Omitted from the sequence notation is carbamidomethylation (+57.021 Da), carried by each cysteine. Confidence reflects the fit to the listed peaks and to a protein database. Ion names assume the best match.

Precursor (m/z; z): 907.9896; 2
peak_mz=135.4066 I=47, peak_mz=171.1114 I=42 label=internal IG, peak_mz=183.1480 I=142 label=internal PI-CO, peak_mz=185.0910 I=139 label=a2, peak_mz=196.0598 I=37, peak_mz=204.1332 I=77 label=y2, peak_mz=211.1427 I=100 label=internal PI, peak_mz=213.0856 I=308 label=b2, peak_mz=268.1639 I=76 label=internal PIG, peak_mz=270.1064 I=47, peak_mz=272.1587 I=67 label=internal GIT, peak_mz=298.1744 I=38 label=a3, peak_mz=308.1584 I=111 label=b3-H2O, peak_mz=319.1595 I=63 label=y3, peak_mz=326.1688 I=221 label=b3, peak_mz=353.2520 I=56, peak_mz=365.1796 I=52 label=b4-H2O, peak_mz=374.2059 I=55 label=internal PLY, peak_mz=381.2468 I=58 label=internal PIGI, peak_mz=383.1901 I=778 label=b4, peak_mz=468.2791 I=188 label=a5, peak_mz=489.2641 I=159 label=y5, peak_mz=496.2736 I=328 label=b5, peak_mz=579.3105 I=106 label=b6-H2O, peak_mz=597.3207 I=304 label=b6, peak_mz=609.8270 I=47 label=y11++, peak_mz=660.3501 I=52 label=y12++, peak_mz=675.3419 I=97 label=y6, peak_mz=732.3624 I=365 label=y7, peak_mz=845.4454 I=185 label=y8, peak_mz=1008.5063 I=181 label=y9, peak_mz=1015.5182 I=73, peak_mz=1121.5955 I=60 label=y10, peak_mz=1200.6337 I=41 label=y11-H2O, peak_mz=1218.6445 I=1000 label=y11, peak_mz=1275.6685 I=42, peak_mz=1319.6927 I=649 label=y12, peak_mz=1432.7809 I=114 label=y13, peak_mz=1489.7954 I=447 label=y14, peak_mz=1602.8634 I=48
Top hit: DPIGITPLYIGWGLDGK
Match confidence: 99%
Alternative assignments: nothing close
Modified residues: none | Chemical formula: C86H131N19O24 | Calculated mass: 1813.9614 Da | Mass error: +1.8 ppm | Explained intensity: 95% | Measured neutral mass: 1813.965 Da | Order not fixed by the main ion series: D1-P2, G13-L14, G16-K17

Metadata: The origin of the sample is Marchantia polymorpha. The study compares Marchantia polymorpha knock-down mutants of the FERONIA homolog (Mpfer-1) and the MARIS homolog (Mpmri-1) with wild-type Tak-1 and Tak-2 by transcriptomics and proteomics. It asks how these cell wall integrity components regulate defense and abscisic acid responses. Sample details: run type: fraction series; material: thallus with rhizoids; pooled conditions: Tak-1, Tak-2, Mpfer-1, Mpmri-1; extract: strong cation exchange fractionation; fraction: SCX fraction 7. Digestion was done with trypsin. Fragmentation: HCD; instrument: Q Exactive Plus.